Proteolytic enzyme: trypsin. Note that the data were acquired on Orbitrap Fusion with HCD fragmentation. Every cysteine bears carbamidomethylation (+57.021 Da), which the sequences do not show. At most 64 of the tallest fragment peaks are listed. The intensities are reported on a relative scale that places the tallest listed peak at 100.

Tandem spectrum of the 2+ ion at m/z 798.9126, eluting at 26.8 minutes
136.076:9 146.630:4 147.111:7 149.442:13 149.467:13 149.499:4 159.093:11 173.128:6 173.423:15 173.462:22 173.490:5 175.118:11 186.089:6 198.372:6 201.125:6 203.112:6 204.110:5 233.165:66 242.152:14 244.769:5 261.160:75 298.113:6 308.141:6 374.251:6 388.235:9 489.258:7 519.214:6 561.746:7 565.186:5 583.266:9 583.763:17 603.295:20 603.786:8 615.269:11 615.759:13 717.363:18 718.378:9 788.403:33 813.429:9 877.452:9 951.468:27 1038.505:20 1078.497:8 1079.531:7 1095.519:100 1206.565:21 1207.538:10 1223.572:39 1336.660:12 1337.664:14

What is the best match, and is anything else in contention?
IFLQGSYANNTNVR
Conf.: high, 99%

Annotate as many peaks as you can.
175.12 y1 | 388.24 y3 | 717.36 y6 | 788.40 y7 | 951.47 y8 | 1038.51 y9 | 1095.52 y10 | 1223.57 y11 | 1336.66 y12 | 261.16 b2 | 374.25 b3 | 1078.50 y10-NH3 | 1206.57 y11-NH3 | 603.30 y11-H2O++ | 603.79 y11-NH3++ | 233.17 a2 | 186.09 int(QG) | 242.15 int(LQ) | 136.08 Imm-Y | 1337.66 y12 13C